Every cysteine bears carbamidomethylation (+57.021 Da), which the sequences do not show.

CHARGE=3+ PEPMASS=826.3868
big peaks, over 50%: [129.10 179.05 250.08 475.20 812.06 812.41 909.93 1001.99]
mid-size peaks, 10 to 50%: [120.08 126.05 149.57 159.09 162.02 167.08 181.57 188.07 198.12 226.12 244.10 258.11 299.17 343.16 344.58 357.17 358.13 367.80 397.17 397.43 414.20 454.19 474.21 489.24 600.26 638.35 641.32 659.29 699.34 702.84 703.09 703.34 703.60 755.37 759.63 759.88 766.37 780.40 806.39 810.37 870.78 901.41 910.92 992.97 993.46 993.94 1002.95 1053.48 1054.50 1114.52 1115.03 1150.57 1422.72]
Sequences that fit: {"KGMTSSQWFKIQHMQPSPQAC": "90%"}
Elemental formula: C107H165N31O31S3
Monoisotopic mass: 2476.1450 Da
Precursor error: -2.6 ppm
Cleavages seen: 7 of 20
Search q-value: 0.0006
Protein match: Ribonuclease 7 (RNASE7, Q9H1E1)
Location: 31-51
Precursor neutral mass: 2476.139 Da
Residues whose order the peaks leave open: K1-F9, K10-Q12, M14-Q15, P16-S17, P18-Q19
Identified fragments: 179.05 y1; 250.08 y2; 475.20 y4; 659.29 y6; 1053.48 b9; 1422.72 b12; 780.40 b13^2+; 909.93 b15^2+; 1001.99 b17^2+; 703.34 b12-NH3^2+; 992.97 b17-H2O^2+; 993.46 b17-NH3^2+; 397.17 QHM internal; 120.08 F immonium; 159.09 W immonium

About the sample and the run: The sample comes from Homo sapiens. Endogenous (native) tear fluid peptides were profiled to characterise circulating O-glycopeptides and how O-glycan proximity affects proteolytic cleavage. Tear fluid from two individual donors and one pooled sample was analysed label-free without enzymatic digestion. Sample details: material: tear fluid; extract: endogenous peptides (10 kDa filtrate). Keep in mind that nobody digested this sample with a protease before measuring it. Instrument used: Orbitrap Eclipse. Fragmentation used: HCD.